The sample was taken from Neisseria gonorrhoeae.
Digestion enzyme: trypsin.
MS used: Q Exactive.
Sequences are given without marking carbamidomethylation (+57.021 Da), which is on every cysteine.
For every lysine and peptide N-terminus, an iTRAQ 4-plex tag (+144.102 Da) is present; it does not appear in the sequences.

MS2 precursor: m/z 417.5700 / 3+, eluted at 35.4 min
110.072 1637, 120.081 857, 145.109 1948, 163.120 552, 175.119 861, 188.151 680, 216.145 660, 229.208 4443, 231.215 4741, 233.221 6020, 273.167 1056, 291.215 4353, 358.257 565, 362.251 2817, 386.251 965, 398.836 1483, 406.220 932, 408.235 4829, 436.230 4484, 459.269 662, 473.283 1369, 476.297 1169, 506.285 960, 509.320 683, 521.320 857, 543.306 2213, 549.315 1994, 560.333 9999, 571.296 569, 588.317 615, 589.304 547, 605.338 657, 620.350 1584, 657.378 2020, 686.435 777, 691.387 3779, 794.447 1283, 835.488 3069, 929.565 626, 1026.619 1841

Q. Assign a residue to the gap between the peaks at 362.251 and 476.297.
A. Taking the difference yields 114.046, in agreement with asparagine (N), residue mass 114.043.

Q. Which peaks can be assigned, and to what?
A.
408.235 y6^2
436.230 b3
291.215 y1
362.251 y2
549.315 b4
145.109 tag ion
476.297 y3
273.167 b2
521.320 a4
188.151 a1
459.269 y3-NH3
216.145 b1
605.338 y4
588.317 y4-NH3

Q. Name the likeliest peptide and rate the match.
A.
1. AGYLPENAK (99%)

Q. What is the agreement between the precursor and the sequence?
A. The m/z should be 417.5710 in theory, so the error is -2.3 ppm.